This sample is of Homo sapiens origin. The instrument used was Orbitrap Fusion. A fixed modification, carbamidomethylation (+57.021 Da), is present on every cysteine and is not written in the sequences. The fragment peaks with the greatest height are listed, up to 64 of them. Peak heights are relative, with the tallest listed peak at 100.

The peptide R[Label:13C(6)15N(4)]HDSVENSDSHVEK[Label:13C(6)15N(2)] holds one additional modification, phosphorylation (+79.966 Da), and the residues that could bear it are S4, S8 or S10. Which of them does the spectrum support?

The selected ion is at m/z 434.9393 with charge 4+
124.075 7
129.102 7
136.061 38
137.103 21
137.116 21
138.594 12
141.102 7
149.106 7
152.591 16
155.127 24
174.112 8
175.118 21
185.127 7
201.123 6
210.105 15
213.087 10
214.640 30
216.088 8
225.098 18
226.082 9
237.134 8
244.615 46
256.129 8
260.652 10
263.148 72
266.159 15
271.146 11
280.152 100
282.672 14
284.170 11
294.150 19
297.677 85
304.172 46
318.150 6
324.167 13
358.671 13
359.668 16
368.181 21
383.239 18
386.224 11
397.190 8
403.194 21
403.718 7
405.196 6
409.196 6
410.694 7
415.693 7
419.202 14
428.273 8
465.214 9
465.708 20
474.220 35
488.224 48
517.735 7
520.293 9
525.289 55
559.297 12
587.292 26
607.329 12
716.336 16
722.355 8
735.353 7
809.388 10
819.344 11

Modified at S4: R[Label:13C(6)15N(4)]HDS[Phospho]VENSDSHVEK[Label:13C(6)15N(2)]. y7²⁺ at 405.196 and y7 at 809.388 can be matched with the modification on S4, but not with it on S8. The fragment evidence, y5 at 607.329, y6 at 722.355 and y7 at 809.388, agrees with S4 but not with S10.

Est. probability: 99%
Identified fragments:
  155.127 y1
  284.170 y2
  383.239 y3
  520.293 y4
  260.652 y4²⁺
  607.329 y5
  722.355 y6
  809.388 y7
  405.196 y7²⁺
  304.172 b2
  152.591 b2²⁺
  419.202 b3
  210.105 b3²⁺
  137.116 y1-H2O
  266.159 y2-H2O
  517.735 y9-H2O²⁺
  488.224 b4-H3PO4
  244.615 b4-H3PO4²⁺
  587.292 b5-H3PO4
  294.150 b5-H3PO4²⁺
  716.336 b6-H3PO4
  358.671 b6-H3PO4²⁺
  415.693 b7-H3PO4²⁺
  324.167 internal SHV